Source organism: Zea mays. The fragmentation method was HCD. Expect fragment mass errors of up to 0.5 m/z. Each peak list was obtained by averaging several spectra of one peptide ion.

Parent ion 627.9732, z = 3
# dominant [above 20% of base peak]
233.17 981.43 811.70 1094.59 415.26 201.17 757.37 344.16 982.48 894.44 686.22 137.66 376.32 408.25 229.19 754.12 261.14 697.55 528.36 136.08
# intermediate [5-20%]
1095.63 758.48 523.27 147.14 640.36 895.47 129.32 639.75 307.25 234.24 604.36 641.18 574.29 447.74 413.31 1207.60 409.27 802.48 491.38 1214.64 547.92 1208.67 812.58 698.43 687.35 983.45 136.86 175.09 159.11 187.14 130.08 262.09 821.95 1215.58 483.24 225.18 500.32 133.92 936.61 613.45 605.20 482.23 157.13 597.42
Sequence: FLDLDALLSHAYDTC[+57.0215]K, 99%
PTMs: carbamidomethylation on C15 | Theoretical neutral mass: 1880.8979 Da | Cleavages seen: 14 of 15
Fragment matches: 147.14 y1; 307.25 y2; 408.25 y3; 523.27 y4; 686.22 y5; 757.37 y6; 894.44 y7; 447.74 y7^2+; 981.43 y8; 491.38 y8^2+; 1094.59 y9; 547.92 y9^2+; 1207.60 y10; 639.75 y11^2+; 697.55 y12^2+; 754.12 y13^2+; 811.70 y14^2+; 261.14 b2; 376.32 b3; 482.23 y8-18^2+; 802.48 y14-18^2+; 233.17 a2; 604.36 b5 or y10^2+; 136.08 imm. Y; 687.35 y5 isotope; 758.48 y6 isotope; 895.47 y7 isotope; 982.48 y8 isotope; 1095.63 y9 isotope; 1208.67 y10 isotope